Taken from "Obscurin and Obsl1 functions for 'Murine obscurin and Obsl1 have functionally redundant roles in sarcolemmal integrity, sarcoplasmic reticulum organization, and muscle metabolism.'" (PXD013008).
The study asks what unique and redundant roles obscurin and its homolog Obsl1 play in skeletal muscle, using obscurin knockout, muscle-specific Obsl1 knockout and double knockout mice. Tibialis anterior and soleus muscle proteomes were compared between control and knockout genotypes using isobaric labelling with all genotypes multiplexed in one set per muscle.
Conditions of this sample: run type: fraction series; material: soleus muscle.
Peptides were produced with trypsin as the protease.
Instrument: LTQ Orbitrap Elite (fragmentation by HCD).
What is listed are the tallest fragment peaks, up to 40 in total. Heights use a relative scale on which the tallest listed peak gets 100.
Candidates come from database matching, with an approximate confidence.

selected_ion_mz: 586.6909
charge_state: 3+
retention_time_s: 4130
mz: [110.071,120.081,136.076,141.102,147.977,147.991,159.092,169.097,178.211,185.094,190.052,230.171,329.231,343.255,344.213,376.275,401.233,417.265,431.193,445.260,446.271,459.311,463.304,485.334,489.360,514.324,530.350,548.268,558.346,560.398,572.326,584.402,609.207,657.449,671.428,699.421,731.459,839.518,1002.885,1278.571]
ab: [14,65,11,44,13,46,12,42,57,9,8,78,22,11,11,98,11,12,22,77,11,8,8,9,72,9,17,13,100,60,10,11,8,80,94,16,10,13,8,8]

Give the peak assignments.
376.275: y1+ +K[+229.1629]; 489.360: y2+ +L; 560.398: y3+ +A; 657.449: y4+ +P; 329.231: y4++; 344.213: b1+ +[+229.1629]-N; 445.260: b2+ +T; 558.346: b3+ +I; 671.428: b4+ +L; 839.518: b6+ +PA; 699.421: y11-NH3++; 417.265: a2+; 530.350: a3+; 141.102: int PA-CO; 169.097: int PA; 431.193: int PAFD; 120.081: imm(F); 230.171: tag ion

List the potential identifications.
[+229.1629]-NTILPAFDPALK[+229.1629]
Chance of being right: 0.99

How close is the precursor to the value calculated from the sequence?
Referenced to the computed m/z of 586.6904, the error is +0.9 ppm.

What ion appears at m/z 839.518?
The ion b6+ accounts for m/z 839.518: the first 6 residues (NTILPA), charge 1+.

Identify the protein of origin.
C->U-editing enzyme APOBEC-2 (Apobec2, Q9WV35), residues 105 to 116.

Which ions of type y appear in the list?
y1, y2, y3 and y4.